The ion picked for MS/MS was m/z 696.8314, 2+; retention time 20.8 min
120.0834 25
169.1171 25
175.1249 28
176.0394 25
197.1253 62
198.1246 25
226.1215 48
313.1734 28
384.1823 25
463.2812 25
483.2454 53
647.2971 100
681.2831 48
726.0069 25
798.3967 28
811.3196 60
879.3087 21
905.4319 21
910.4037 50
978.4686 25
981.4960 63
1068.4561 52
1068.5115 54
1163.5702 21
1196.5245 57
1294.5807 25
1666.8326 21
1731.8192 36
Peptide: VPQSAVSEWM(ox)SR
Match confidence: 98%
Modified residues: oxidation on M10 | Chemical formula: C59H93N17O20S | Theoretical neutral mass: 1391.6503 Da | Precursor error: -1.5 ppm | Matched intensity: 48% | Bonds covered: 7 of 11 | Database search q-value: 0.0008 | Measured neutral mass: 1391.648 Da | Residues whose order the peaks leave open: S4-A5, S7-E8, W9-S11
Explained peaks: 647.30: y11 2+, 197.13: b2, 811.32: y6, 1196.52: y10, 483.25: b5, 1068.46: y9, 910.40: y7, 175.12: y1, 798.40: b8, 384.18: int. PQSA

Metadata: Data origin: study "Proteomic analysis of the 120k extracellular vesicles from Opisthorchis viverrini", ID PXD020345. Sample organism: Opisthorchis viverrini. Sample details: material: 120k extracellular vesicles from adult worm excretory/secretory products; medium: RPMI 1640 with 1% glucose; extract: intravesicular cargo proteins (sonication release); fraction: gel slice 5. Digestion was done with trypsin. Acquisition was done on TripleTOF 6600.